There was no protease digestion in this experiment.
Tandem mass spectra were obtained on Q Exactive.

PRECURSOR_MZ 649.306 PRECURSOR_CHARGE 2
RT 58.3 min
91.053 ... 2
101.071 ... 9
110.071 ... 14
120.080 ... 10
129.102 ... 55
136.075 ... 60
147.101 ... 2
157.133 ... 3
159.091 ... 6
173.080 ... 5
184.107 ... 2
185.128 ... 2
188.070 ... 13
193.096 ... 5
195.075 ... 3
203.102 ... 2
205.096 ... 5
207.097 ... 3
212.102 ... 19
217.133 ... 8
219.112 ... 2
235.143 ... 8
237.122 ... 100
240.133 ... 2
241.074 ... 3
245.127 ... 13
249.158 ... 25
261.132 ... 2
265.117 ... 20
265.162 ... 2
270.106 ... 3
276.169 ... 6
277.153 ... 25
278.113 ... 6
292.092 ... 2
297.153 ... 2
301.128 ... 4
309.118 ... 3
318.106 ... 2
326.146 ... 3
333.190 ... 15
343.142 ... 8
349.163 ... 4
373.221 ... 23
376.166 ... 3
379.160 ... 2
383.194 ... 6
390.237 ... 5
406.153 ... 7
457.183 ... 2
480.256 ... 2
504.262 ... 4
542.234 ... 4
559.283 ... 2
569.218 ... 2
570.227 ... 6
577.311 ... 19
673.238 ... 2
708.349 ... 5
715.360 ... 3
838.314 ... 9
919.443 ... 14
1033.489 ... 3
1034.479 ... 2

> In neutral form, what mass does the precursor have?
1296.597 Da; that is (m/z − 1.00728) times 2.

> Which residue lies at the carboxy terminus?
Tryptophan, symbol W.

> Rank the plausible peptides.
TYNPNMPFKW (0.99)

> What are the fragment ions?
a(2) 237.122, imm. Y 136.075, int PFK 373.221, b(2) 265.117, int NP 212.102, y(4) 577.311, y(2) 333.190, y(7) 919.443, int PF 245.127, imm. F 120.080, int PF-CO 217.133, int PNM 343.142, imm. W 159.091, int FK 276.169, int YN 278.113, y(1) 205.096, y(5) 708.349, int MPFK 504.262, int PNMPFK 715.360, y(8) 1033.489, int MPF 376.166, int NPN 326.146, int NPNM 457.183, int NP-CO 184.107, y(3) 480.256, b(3) 379.160

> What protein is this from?
Cell division cycle and apoptosis regulator protein 1 (CCAR1, Q8IX12), residues 191 to 200.

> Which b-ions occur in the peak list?
b2 and b3.